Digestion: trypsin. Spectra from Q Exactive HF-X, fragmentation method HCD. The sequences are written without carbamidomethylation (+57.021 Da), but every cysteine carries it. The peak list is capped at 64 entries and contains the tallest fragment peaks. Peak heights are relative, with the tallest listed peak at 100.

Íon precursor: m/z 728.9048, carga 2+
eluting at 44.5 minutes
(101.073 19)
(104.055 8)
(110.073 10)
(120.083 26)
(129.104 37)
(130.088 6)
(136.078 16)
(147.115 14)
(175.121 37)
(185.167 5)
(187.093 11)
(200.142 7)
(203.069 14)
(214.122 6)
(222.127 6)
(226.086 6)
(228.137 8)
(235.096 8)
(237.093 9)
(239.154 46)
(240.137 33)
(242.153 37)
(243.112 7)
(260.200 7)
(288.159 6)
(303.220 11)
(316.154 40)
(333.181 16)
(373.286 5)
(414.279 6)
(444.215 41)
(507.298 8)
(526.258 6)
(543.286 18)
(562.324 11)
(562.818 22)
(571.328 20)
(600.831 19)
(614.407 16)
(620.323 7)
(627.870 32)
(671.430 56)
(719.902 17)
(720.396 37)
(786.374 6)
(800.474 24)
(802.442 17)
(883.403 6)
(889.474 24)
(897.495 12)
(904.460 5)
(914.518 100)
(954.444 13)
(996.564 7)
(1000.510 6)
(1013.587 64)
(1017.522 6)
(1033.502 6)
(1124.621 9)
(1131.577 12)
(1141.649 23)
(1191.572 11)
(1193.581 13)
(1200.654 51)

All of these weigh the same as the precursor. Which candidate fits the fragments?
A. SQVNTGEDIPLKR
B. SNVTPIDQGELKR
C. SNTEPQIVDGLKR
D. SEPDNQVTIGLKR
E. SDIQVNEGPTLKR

Choice E, SDIQVNEGPTLKR.

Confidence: 99%
Labelled peaks: 175.12 -> y1, 303.22 -> y2, 614.41 -> y5, 671.43 -> y6, 800.47 -> y7, 914.52 -> y8, 1013.59 -> y9, 507.30 -> y9²⁺, 1141.65 -> y10, 571.33 -> y10²⁺, 627.87 -> y11²⁺, 203.07 -> b2, 316.15 -> b3, 444.22 -> b4, 543.29 -> b5, 786.37 -> b7, 897.50 -> y8-NH3, 996.56 -> y9-NH3, 1124.62 -> y10-NH3, 562.32 -> y10-H2O²⁺, 562.82 -> y10-NH3²⁺, 526.26 -> b5-NH3, 288.16 -> a3, 719.90 -> precursor-H2O²⁺, 200.14 -> int QV-CO, 214.12 -> int VN, 228.14 -> int QV, 242.15 -> int IQ, 101.07 -> imm. Q